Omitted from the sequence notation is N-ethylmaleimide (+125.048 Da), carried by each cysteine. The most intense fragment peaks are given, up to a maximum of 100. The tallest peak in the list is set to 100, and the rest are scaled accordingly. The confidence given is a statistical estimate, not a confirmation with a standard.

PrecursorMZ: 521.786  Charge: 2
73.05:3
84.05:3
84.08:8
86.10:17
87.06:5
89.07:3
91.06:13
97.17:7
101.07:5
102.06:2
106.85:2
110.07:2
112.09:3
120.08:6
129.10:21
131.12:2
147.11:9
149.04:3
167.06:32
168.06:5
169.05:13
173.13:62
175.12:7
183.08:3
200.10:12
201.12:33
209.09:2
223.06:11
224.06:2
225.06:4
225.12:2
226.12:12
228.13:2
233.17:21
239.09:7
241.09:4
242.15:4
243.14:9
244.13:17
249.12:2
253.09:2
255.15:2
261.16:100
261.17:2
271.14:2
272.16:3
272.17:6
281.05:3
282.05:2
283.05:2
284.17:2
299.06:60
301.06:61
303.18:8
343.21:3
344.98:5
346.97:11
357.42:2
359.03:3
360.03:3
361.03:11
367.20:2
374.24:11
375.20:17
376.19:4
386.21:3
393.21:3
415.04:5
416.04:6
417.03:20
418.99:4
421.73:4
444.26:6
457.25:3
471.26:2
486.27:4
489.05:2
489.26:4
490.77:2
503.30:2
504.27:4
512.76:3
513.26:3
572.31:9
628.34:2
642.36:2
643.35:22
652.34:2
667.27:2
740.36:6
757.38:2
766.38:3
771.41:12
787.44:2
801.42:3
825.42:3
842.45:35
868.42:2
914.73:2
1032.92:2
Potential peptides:
#1 TVAQAQTAPR (99%)
Modified residues: none
Calculated monoisotopic mass: 1041.5567 Da
Share of listed intensity explained: 24%
Bonds covered: 8 of 9
Protein match: Golgi-specific brefeldin A-resistance guanine nucleotide exchange factor 1 (garz, A1Z8W8)
Position in protein: 232-241
Taxon: Drosophila melanogaster
Observed mass: 1041.557 Da
Order not fixed by the main ion series: T1-V2
Peak assignments: 175.12 = y1, 272.17 = y2, 343.21 = y3, 444.26 = y4, 572.31 = y5, 643.35 = y6, 386.21 = y7^2, 842.45 = y8, 421.73 = y8^2, 201.12 = b2, 272.16 = b3, 471.26 = b5, 255.15 = y2-NH3, 825.42 = y8-NH3, 173.13 = a2, 271.14 = internal-AQA, 84.05 = immonium Q-NH3, 101.07 = immonium Q, 112.09 = immonium R-NH3

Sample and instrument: Sample: Drosophila melanogaster. Proteolysis was carried out with trypsin. Recorded with HCD fragmentation (instrument: Q Exactive Plus).